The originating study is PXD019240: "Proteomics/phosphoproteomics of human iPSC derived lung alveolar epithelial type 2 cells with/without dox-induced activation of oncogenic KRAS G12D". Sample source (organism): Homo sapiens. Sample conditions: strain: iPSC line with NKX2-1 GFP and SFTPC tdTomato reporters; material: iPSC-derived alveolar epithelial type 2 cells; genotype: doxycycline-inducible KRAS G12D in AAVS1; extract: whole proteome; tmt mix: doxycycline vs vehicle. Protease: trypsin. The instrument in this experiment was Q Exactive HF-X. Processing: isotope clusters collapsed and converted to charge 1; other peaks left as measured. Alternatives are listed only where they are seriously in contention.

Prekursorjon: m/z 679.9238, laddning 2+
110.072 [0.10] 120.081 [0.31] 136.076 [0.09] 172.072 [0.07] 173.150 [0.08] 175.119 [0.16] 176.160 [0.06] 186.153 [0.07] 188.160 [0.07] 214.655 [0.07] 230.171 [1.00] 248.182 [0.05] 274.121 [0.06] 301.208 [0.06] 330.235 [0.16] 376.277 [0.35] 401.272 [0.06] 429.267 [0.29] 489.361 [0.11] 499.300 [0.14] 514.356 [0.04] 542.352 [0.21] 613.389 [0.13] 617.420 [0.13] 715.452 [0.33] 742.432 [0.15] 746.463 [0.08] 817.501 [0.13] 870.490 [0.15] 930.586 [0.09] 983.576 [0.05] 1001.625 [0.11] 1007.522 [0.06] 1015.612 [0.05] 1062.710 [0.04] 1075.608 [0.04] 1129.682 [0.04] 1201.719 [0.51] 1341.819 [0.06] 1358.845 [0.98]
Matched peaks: cleaved tag 230.171 | parent 1358.845 | y1 376.277 | b2 429.267 | b3 542.352 | a1 330.235 | b5 742.432 | b6 870.490 | y5 817.501 | b4 613.389 | y3 617.420 | y7 1001.625 | y2 489.361 | y6 930.586 | y4 746.463 | a2 401.272 | b7 983.576 | a3 514.356
Proposed peptides: {"(tmt)-QALAEQLK(tmt)": 0.99}
Modified residues: a TMT 6/10/11-plex tag on the N-terminus and a TMT 6/10/11-plex tag on K8; Calculated monoisotopic mass: 1357.8335 Da; Mass error: -0.3 ppm; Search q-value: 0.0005; Precursor neutral mass: 1357.833 Da; Order not fixed by the main ion series: none